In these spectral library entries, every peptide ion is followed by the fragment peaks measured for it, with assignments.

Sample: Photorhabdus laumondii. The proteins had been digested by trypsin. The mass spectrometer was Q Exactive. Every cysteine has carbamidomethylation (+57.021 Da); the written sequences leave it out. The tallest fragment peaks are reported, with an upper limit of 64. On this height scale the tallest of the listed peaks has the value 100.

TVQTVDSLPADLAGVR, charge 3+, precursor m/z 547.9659
120.081 (6) 129.102 (6) 136.076 (8) 141.102 (15)(int(PA-CO)) 159.092 (21) 169.097 (13)(int(PA)) 171.150 (7) 173.129 (36)(a2) 175.119 (12)(y1) 185.056 (10)(int(DS-H2O))
185.165 (7) 187.108 (6) 199.145 (6) 201.124 (18)(b2) 203.066 (10)(int(DS)) 212.103 (6)(int(QT-H2O)) 228.134 (4)(int(VQ)) 230.114 (5)(int(QT)) 231.061 (11) 246.124 (6)
258.161 (5) 262.150 (6) 274.118 (8) 284.124 (25)(int(PAD)) 286.154 (4) 311.171 (6)(b3-H2O) 329.181 (10)(b3) 331.209 (14)(y3) 373.186 (4) 385.171 (4)
397.206 (4)(int(LPAD)) 399.727 (57)(y8++) 402.246 (26)(y4) 412.220 (7)(b4-H2O) 414.204 (4) 430.231 (7)(b4) 444.210 (5)(int(QTVD)) 450.248 (4) 458.169 (4) 470.746 (14)
504.279 (4) 511.289 (12)(b5-H2O) 515.330 (28)(y5) 520.280 (15) 529.297 (4)(b5) 531.241 (4) 569.814 (9) 620.351 (5) 626.314 (4)(b6-H2O) 630.358 (41)(y6)
641.336 (4) 644.325 (6)(b6) 695.334 (5) 698.358 (14) 701.394 (37)(y7) 713.348 (9)(b7-H2O) 731.359 (7)(b7) 749.391 (5) 779.352 (5) 798.447 (100)(y8)
827.401 (15) 880.433 (5) 940.484 (16) 1039.553 (6)
P(correct): 0.99

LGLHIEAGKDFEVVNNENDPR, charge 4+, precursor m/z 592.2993
171.113 (2)(b2) 175.119 (10)(y1) 182.129 (3) 183.113 (5) 199.181 (12) 200.139 (12) 210.124 (4) 227.176 (10) 228.134 (8) 229.094 (2)(int(NN))
235.109 (2)(int(DF-CO)) 247.111 (12) 251.150 (2)(int(LH)) 255.145 (3)(y2-NH3) 263.103 (2)(int(DF)) 272.172 (100)(y2) 277.118 (4)(int(FE)) 288.203 (4) 299.172 (3) 300.154 (2)
324.190 (2) 392.147 (3)(int(DFE)) 393.260 (2)(a4) 421.256 (8)(b4) 457.252 (5) 488.281 (3) 501.242 (11)(y4) 517.786 (5)(b10++) 534.340 (7)(b5) 544.284 (6)
559.321 (11) 567.321 (2) 573.300 (3) 583.339 (22) 630.284 (6)(y5) 641.844 (4) 646.835 (4)(b12-H2O++) 655.841 (19)(b12++) 657.370 (5) 658.387 (10)
663.383 (6)(b6) 682.375 (3) 682.869 (3) 691.378 (11) 696.371 (3)(b13-H2O++) 705.376 (22)(b13++) 727.296 (2)(y6-NH3) 734.421 (6)(b7) 740.910 (3) 744.329 (7)(y6)
754.911 (4)(b14++) 786.433 (5) 791.440 (4)(b8) 808.469 (3) 811.928 (2)(b15++) 824.314 (2) 841.341 (8)(y7-NH3) 843.456 (27) 858.370 (10)(y7) 869.315 (3)
919.540 (3)(b9) 956.542 (30) 1034.561 (3)(b10) 1310.679 (2)(b12)
P(correct): 0.99